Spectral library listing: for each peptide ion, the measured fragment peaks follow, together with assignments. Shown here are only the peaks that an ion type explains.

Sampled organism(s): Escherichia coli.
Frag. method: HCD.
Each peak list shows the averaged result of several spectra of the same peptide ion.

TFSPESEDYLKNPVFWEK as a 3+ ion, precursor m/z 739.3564
	221.1288 / 10000 (a2)
	249.1238 / 3140 (b2)
	805.4258 / 1925 (y6)
	984.4750 / 1395 (y16(2+))
	940.9585 / 1382 (y15(2+))
	919.4690 / 1334 (y7)
	609.3044 / 1299 (y4)
	462.2352 / 1285 (y3)
	1047.5631 / 903 (y8)
	159.0919 / 864 (imm. W)
	227.1030 / 716 (internal PE)
	827.9105 / 701 (y13(2+))
	276.1560 / 693 (y2)
	336.1561 / 660 (b3)
	258.1451 / 651 (y2-H2O)
	157.0975 / 595 (internal SP-CO)
	558.2046 / 582 (internal PESED)
	185.0925 / 547 (internal SP)
	199.1081 / 518 (internal PE-CO)
	1160.6500 / 457 (y9)
	627.6415 / 449 (y15(3+))
	892.4320 / 449 (y14(2+))
	197.1289 / 339 (internal PV)
	1323.7117 / 338 (y10)
	235.1080 / 315 (internal FS)
	169.1339 / 312 (internal PV-CO)
Confidence: 99%

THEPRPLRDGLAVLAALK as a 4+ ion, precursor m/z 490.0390
	530.6703 / 10000 (y15(3+))
	147.1139 / 7705 (y1)
	721.9020 / 6772 (b13(2+))
	813.9630 / 6523 (b15(2+))
	239.1155 / 6143 (b2)
	778.4444 / 5894 (b14(2+))
	368.1587 / 4485 (b3)
	849.4815 / 3604 (b16(2+))
	464.7802 / 3318 (y17(4+))
	465.0311 / 3037 (y17(4+) iso1)
	672.3675 / 3008 (b12(2+))
	573.6844 / 2874 (y16(3+))
	260.1988 / 2471 (y2)
	515.3625 / 2167 (y5)
	619.3723 / 1802 (y17(3+))
Confidence: 99%

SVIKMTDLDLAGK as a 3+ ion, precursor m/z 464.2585
	159.1135 / 10000 (a2)
	129.1029 / 7427 (y1-H2O)
	275.1723 / 2140 (y3)
	204.1351 / 2098 (y2)
	963.4854 / 1924 (y9)
	187.1085 / 1915 (b2)
	503.2843 / 1805 (y5)
	388.2567 / 1482 (y4)
	147.1133 / 1215 (y1)
	242.1872 / 1057 (internal IK)
	546.2940 / 1027 (y10(2+))
	832.4443 / 925 (y8)
	775.4047 / 869 (b7)
	130.0870 / 696 (y1-NH3)
	616.3689 / 646 (y6)
	186.1245 / 468 (y2-H2O)
	731.3962 / 387 (y7)
	476.2189 / 363 (internal KMTD)
	373.2285 / 345 (internal IKM)
	602.8365 / 339 (y11(2+))
	104.0537 / 331 (imm. M)
Confidence: 99%